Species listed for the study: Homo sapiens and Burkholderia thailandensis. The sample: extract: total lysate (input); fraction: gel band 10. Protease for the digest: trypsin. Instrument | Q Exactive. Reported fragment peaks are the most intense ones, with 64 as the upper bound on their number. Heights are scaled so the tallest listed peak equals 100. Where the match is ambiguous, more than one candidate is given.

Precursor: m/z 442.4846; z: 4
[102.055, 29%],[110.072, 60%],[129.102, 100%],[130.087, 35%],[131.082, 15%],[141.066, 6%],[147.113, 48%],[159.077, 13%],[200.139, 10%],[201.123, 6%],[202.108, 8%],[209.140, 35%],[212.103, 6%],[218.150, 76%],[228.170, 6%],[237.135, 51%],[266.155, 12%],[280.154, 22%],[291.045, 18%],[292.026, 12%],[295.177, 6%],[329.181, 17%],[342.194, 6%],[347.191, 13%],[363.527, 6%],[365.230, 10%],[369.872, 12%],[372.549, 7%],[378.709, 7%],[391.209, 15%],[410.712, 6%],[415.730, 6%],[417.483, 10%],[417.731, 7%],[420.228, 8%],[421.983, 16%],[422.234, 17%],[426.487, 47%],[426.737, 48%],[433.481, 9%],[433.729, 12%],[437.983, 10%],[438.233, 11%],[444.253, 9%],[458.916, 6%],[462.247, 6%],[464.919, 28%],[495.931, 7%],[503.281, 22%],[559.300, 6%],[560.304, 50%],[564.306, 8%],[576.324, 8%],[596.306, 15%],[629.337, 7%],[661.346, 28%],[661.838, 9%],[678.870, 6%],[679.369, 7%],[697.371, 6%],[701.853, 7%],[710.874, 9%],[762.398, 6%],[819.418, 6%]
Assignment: HVKPNPM(+15.99)KGTTGGVEAK
P(correct): 99%
Alternatives: nothing close
Mods: oxidation on M7
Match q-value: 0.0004
Protein: Large ribosomal subunit protein uL24 (rplX, Q2SU38)
Protein positions: 43-59
Precursor neutral mass: 1765.909 Da
Fragment matches: imm. E 102.055, imm. H 110.072, y1-H2O 129.102, y1-NH3 130.087, int(GT-CO) 131.082, int(GT-H2O) 141.066, y1 147.113, int(GT) 159.077, y2-H2O 200.139, y2-NH3 201.123, a2 209.140, int(PN) 212.103, y2 218.150, int(VK) 228.170, b2 237.135, b5-NH3^2+ 280.154, y3-H2O 329.181, y3 347.191, b3 365.230, b7^2+ 410.712, precursor-CH4SO^4+ 426.487, precursor-CH4SO^4+ iso1 426.737, precursor-H2O^4+ 437.983, precursor-NH3^4+ 438.233, y5 503.281, b5-NH3 559.300, y6 560.304, y12-CH4SO^2+ 564.306, b5 576.324, y12^2+ 596.306, y7 661.346, y14^2+ 701.853, b14^2+ 710.874, y8 762.398, y9 819.418